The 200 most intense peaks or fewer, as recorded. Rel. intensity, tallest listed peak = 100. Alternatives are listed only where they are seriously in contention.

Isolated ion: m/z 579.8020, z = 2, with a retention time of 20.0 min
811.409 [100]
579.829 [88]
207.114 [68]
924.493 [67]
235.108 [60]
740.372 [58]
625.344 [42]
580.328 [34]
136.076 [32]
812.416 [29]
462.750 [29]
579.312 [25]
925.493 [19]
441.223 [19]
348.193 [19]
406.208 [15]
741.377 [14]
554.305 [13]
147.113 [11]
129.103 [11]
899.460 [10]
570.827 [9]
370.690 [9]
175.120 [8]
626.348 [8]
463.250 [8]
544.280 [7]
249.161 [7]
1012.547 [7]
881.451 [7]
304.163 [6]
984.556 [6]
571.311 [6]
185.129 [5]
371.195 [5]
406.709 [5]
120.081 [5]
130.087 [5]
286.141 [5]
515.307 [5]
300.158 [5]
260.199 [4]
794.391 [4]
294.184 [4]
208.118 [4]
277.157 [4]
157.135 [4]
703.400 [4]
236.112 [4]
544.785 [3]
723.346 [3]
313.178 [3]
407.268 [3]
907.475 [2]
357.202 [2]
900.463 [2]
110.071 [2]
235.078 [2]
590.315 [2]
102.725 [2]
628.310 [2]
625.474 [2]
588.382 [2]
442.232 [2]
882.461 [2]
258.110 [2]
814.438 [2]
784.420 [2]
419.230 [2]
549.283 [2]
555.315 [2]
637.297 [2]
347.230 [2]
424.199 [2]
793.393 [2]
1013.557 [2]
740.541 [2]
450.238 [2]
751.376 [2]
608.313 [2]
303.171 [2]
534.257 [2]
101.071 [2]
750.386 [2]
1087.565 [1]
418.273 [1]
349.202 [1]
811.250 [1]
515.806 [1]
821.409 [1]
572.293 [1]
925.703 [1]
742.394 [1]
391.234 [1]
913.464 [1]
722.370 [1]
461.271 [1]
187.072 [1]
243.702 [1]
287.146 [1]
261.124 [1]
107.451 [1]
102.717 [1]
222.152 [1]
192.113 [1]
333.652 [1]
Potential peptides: {"AYLADALHER": "almost certain"}
PTMs: none; Elemental formula: C51H79N15O16; Theoretical neutral mass: 1157.5829 Da; Mass error: +5.6 ppm; Explained intensity: 68%; Bonds covered: 9 of 9; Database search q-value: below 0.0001; Order not shown by the fragments: none
Identified fragments: 175.12: y1; 304.16: y2; 441.22: y3; 554.31: y4; 625.34: y5; 313.18: y5^2+; 740.37: y6; 370.69: y6^2+; 811.41: y7; 406.21: y7^2+; 924.49: y8; 462.75: y8^2+; 1087.57: y9; 544.28: y9^2+; 235.11: b2; 348.19: b3; 419.23: b4; 534.26: b5; 424.20: y3-NH3; 608.31: y5-NH3; 723.35: y6-NH3; 793.39: y7-H2O; 907.48: y8-NH3; 207.11: a2; 391.23: a4; 157.14: int. LA-CO; 185.13: int. LA; 249.16: int. YL-CO; 258.11: int. ADA; 277.16: int. YL; 300.16: int. LAD; 371.20: int. LADA; 110.07: Imm-H; 136.08: Imm-Y; 208.12: a2 isotope; 236.11: b2 isotope; 406.71: y7^2+ isotope; 463.25: y8^2+ isotope; 544.79: y9^2+ isotope; 626.35: y5 isotope; 741.38: y6 isotope; 812.42: y7 isotope; 925.49: y8 isotope
Further peaks fit a co-eluting peptide: EGRLDGIASLK (2+), giving 147.11: y1; 187.07: b2; 260.20: y2; 347.23: y3; 628.31: b6; 703.40: y7; 899.46: b9; 1012.55: b10

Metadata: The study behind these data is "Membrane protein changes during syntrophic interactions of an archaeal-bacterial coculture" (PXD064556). The study's record names Nitratidesulfovibrio vulgaris str. Hildenborough and Methanococcus maripaludis S2. Recorded for this sample: material: whole cells; medium: CCMA medium, anaerobic, 37 °C; time: stationary phase. The digestion used trypsin. MS/MS on Orbitrap Exploris 480, fragmentation by HCD.